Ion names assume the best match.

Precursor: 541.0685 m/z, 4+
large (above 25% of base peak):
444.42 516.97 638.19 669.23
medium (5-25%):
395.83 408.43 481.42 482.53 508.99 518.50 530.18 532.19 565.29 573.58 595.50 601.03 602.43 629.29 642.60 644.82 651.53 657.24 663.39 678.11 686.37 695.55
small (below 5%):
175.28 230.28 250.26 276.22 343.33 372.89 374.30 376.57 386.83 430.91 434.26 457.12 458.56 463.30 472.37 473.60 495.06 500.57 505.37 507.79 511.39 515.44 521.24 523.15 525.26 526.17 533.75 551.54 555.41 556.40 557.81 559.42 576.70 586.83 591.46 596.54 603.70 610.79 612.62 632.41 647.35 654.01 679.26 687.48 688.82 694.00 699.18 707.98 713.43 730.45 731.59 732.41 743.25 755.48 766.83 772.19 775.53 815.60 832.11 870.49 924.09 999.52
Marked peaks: 444.42 (y3); 508.99 (y6²⁺); 565.29 (y7²⁺); 651.53 (y9²⁺); 707.98 (y10²⁺); 516.97 (b7²⁺); 573.58 (b8²⁺); 663.39 (b13³⁺); 870.49 (y5-H2O); 642.60 (y9-H2O²⁺)
Putative peptide: [TMT6plex]-LC[Carbamidomethyl]DEIATIQSK[TMT6plex]RLR
Estimated confidence: 98%
PTMs: a TMT 6/10/11-plex tag on the N-terminus, carbamidomethylation on C2 and a TMT 6/10/11-plex tag on K11; Molecular formula: C87[13C]8H167N25[15N]2O27S; Monoisotopic mass: 2160.2455 Da; Precursor mass error: -0.3 ppm; Bonds covered: 6 of 13; Precursor neutral mass: 2160.245 Da; Order not fixed by the main ion series: L1-E4, A6-T7, Q9-K11, R12-L13

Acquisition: The sample under study is from Saccharomyces cerevisiae. Sample conditions: run type: fraction series; method: TMT 2-plex, multinotch SPS-MS3, Orbitrap Fusion; fraction: super-fraction 12. Low-resolution MS/MS; allow 0.5 m/z on fragment masses.